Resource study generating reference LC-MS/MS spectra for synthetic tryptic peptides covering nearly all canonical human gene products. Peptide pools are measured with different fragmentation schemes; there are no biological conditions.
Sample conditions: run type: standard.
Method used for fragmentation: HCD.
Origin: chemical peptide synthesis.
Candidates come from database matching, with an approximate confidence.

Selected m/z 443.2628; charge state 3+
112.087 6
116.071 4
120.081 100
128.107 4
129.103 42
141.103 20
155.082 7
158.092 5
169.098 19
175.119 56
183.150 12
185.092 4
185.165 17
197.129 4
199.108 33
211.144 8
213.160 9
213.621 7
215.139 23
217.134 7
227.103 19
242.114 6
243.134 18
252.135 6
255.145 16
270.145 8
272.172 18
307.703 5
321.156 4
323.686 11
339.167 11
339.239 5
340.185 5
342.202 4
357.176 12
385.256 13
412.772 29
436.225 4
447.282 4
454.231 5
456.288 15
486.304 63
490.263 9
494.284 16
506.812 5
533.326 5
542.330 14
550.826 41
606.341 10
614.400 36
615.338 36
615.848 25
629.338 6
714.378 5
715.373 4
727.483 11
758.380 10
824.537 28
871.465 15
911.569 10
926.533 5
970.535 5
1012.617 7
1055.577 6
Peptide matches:
- FPATSPLKTLPR - 99%
Modified residues: none
Molecular formula: C62H102N16O16
Precursor error: +0.5 ppm
Bonds covered: 10 of 11
Measured neutral mass: 1326.767 Da
Residues the ladder does not order: F1-P2
Marked peaks:
imm(R-NH3)	112.087
imm(F)	120.081
int. PA-CO	141.103
y_1-NH3	158.092
int. PA	169.098
y_1	175.119
int. PL-CO	183.150
int. SP	185.092
int. TL-H2O	197.129
int. PL	211.144
int. TL	215.139
a_2	217.134
int. PAT-H2O	252.135
y_2-NH3	255.145
int. PAT	270.145
y_2	272.172
y_5²⁺	307.703
int. PLK	339.239
int. PATS	357.176
y_3	385.256
y_7²⁺	412.772
y_8-H2O²⁺	447.282
int. PATSP	454.231
y_8²⁺	456.288
y_4	486.304
y_9²⁺	506.812
y_10-H2O²⁺	533.326
y_10²⁺	542.330
y_5	614.400
b_7	714.378
y_6	727.483
y_7	824.537
y_8	911.569
y_9	1012.617